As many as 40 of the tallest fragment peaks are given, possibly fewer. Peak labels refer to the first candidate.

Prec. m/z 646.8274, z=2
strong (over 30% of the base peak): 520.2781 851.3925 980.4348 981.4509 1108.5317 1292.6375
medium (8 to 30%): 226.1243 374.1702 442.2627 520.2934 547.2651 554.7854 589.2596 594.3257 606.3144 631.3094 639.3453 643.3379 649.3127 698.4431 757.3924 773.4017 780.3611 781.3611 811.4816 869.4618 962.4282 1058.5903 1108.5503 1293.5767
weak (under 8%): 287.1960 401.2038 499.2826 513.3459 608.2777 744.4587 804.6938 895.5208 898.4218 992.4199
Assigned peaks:
ion	m/z
y7	851.39
y9	1108.53
y4	520.28
y8	980.43
b4	442.26
y8-H2O	962.43
y5-H2O	631.31
y6	780.36
int. PEF	374.17
y5	649.31
Best match: ALKEAMEPEFK
Confidence: confident
Other possibilities: none
Chemical formula: C58H93N13O18S; Calculated monoisotopic mass: 1291.6482 Da; Intensity explained: 40%; Bonds covered: 6 of 10; Protein's organism: Escherichia coli; Measured neutral mass: 1291.640 Da; Termini: one end was not made by the enzyme

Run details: Species in the dataset: Saccharomyces cerevisiae and Escherichia coli str. K-12 substr. W3110. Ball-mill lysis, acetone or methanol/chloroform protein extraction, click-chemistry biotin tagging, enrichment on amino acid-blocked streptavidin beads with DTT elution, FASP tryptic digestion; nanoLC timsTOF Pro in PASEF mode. The sample: extract: newly synthesised protein eluate (amino acid-blocked streptavidin beads). Proteins were cut into peptides with trypsin. MS/MS acquired on Bruker Daltonics timsTOF series.